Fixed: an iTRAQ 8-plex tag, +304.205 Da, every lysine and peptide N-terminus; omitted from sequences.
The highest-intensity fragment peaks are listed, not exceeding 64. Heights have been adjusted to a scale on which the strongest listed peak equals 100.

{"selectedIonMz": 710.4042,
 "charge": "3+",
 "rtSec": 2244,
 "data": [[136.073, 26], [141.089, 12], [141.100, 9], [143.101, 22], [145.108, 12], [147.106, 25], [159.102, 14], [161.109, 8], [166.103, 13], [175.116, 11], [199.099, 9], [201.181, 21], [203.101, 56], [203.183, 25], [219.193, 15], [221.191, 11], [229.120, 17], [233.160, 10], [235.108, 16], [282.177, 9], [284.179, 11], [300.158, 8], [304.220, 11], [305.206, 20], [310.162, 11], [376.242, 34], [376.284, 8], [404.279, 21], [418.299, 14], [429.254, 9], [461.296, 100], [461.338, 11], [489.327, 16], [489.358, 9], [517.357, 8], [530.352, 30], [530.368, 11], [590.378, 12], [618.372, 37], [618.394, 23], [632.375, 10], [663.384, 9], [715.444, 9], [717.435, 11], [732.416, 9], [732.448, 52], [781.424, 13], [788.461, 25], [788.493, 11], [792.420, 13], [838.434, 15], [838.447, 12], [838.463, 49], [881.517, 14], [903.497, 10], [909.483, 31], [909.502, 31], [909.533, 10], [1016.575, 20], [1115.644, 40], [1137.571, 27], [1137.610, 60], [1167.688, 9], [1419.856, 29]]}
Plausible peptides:
1. INMEAVPAGNIVAVTGLR (70%)
Matched peaks:
175.116	y1
715.444	y7
1167.688	y12
418.299	b1
663.384	b3
792.420	b4

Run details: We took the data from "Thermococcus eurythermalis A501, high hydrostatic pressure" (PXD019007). The sample was prepared from Thermococcus eurythermalis. Cells lysed in urea/thiourea/CHAPS, reduced, alkylated, acetone precipitated, trypsin digested, 8-plex iTRAQ labelled, pooled, SCX fractionated into 20 fractions; nano-LC C18 35 min gradient, TripleTOF 5600 IDA. Sample conditions: strain: A501; material: cells; medium: Thermococcales rich medium; genome: CP008887-CP008888. The proteins were cleaved with trypsin. These spectra were measured on TripleTOF 5600.